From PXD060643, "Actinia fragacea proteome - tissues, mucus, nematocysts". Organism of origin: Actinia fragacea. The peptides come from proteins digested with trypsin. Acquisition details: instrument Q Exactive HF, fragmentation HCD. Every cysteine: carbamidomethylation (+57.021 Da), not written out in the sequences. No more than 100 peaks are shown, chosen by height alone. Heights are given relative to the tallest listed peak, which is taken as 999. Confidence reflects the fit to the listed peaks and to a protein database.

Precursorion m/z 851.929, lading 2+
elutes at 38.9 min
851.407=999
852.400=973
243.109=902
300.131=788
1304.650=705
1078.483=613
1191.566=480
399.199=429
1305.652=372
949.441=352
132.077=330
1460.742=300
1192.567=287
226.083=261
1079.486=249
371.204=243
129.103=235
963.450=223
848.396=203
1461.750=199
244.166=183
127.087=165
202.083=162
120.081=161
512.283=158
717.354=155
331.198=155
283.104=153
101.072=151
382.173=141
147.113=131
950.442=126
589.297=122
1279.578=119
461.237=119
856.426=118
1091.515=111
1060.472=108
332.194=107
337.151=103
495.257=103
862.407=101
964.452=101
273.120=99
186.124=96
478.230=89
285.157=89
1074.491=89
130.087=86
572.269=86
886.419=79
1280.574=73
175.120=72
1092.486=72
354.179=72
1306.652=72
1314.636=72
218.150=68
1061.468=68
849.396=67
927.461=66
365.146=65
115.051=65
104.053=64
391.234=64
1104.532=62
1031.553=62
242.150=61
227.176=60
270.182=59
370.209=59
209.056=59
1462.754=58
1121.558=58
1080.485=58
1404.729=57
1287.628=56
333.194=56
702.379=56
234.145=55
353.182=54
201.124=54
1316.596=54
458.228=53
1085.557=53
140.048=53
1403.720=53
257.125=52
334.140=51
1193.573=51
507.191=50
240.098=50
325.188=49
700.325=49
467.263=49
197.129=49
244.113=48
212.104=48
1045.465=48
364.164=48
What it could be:
  NQGVLIETMQQENAK (0.99)
Molecular formula: C70H119N21O26S; Theoretical neutral mass: 1701.8356 Da; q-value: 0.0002; From protein: Deoxyuridine 5'-triphosphate nucleotidohydrolase (LOC116296262, A0A6P8HUM0); Measured neutral mass: 1701.843 Da
Fragment matches: 101.072 imm Q | 104.053 imm M | 129.103 y1-H2O | 130.087 y1-NH3 | 147.113 y1 | 201.124 y2-NH3 | 218.150 y2 | 226.083 b2-NH3 | 227.176 int(LI) | 243.109 b2 | 244.113 b2 13C | 257.125 int(QQ) | 270.182 int(GVL) | 283.104 b3-NH3 | 285.157 int(QGV) | 300.131 b3 | 332.194 y3 | 371.204 a4 | 382.173 b4-NH3 | 399.199 b4 | 461.237 y4 | 495.257 b5-NH3 | 512.283 b5 | 572.269 y5-NH3 | 589.297 y5 | 700.325 y6-NH3 | 717.354 y6 | 848.396 y7 | 849.396 y7 13C | 949.441 y8 | 950.442 y8 13C | 1060.472 y9-H2O | 1061.468 y9-H2O 13C | 1078.483 y9 | 1079.486 y9 13C | 1080.485 y9 13C2 | 1191.566 y10 | 1192.567 y10 13C | 1193.573 y10 13C2 | 1287.628 y11-NH3 | 1304.650 y11 | 1305.652 y11 13C | 1306.652 y11 13C2 | 1403.720 y12 | 1404.729 y12 13C | 1460.742 y13 | 1461.750 y13 13C | 1462.754 y13 13C2